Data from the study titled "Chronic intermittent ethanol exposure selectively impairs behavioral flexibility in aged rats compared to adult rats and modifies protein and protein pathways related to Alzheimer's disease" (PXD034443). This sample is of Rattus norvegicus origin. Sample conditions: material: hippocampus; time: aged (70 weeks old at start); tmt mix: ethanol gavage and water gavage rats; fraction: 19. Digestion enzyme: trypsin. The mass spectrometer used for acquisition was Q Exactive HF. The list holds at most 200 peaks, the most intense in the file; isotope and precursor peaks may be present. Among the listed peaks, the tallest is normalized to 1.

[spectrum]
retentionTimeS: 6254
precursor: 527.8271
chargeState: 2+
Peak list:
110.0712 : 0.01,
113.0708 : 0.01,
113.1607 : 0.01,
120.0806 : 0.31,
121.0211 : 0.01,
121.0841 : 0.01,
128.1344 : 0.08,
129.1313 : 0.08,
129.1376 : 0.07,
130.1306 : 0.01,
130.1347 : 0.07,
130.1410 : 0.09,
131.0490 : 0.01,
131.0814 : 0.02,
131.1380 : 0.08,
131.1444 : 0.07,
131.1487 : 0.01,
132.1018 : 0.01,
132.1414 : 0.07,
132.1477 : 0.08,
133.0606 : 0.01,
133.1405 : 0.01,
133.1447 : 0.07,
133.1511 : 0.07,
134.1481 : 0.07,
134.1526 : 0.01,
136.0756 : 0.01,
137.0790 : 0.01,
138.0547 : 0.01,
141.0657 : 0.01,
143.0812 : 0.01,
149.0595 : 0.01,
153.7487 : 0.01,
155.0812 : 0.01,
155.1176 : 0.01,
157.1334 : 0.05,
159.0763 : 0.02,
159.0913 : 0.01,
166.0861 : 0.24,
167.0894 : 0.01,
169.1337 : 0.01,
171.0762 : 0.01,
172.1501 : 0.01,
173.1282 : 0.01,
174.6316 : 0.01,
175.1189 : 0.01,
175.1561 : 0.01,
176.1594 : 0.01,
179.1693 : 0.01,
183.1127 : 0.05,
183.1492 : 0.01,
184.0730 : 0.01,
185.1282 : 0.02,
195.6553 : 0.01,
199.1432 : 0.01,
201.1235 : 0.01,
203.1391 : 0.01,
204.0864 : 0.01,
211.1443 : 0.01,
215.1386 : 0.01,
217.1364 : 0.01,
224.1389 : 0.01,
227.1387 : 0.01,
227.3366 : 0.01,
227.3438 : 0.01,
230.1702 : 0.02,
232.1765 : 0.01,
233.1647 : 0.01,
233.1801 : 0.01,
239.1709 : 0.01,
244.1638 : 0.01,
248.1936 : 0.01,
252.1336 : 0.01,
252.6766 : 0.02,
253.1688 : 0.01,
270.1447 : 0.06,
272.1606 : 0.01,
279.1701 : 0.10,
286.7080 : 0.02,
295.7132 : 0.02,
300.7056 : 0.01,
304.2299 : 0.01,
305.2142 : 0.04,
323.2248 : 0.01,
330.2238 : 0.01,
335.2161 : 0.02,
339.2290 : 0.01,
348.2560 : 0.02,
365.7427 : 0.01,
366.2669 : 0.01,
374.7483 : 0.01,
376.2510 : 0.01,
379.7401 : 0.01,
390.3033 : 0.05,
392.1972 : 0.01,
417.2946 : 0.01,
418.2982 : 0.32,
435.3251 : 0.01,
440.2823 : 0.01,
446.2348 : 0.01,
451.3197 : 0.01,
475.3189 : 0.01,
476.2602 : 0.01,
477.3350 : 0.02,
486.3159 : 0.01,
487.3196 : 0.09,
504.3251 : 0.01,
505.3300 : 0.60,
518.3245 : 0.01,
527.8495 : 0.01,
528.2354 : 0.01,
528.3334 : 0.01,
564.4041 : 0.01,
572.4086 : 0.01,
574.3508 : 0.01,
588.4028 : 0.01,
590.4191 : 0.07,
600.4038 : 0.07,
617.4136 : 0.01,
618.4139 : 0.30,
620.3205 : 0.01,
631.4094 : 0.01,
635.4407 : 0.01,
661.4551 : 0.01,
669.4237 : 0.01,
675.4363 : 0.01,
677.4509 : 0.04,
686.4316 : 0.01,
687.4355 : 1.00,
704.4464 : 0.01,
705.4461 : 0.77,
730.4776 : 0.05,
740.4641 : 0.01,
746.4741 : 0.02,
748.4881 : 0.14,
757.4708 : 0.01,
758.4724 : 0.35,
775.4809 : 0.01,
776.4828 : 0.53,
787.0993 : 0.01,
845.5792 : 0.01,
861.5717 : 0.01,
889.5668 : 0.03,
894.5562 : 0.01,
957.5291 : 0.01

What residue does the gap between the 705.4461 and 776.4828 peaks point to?
The distance between the peaks is 71.0367, which fits the residue mass of alanine (A), 71.0371.

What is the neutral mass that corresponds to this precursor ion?
In daltons, 1053.640, from (m/z − 1.00728) × 2.

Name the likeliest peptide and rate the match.
[+304.2071]-LSISALF - very likely or [+304.2071]-ISLSALF - long shot
Leucine and isoleucine cannot be told apart here.

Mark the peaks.
imm. F = 120.0806, imm. F M+1 = 121.0841, reporter = 128.1344, reporter = 129.1313, reporter = 129.1376, reporter = 130.1306, reporter = 130.1347, reporter = 130.1410, int SA-CO = 131.0814, reporter = 131.1380, reporter = 131.1444, reporter = 131.1487, reporter = 132.1414, reporter = 132.1477, reporter = 133.1405, reporter = 133.1447, reporter = 133.1511, reporter = 134.1481, reporter = 134.1526, int SA-H2O = 141.0657, int AL-CO = 157.1334, int SA = 159.0763, y1 = 166.0861, y1 M+1 = 167.0894, int SI-CO = 173.1282, int SI-H2O = 183.1127, int AL = 185.1282, int SI = 201.1235, int ISA = 272.1606, y2 = 279.1701, cleaved tag = 305.2142, a1 = 390.3033, b1 = 418.2982, a2 = 477.3350, b2-H2O = 487.3196, b2 = 505.3300, a3 = 590.4191, b3-H2O = 600.4038, b3 = 618.4139, a4 = 677.4509, b4-H2O = 687.4355, b4 = 705.4461, a5 = 748.4881, b5-H2O = 758.4724, b5 = 776.4828, a6 = 861.5717, b6 = 889.5668

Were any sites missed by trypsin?
None present.

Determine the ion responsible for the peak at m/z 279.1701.
m/z 279.1701 corresponds to y2, i.e. the last 2 residues (LF), charge 1+.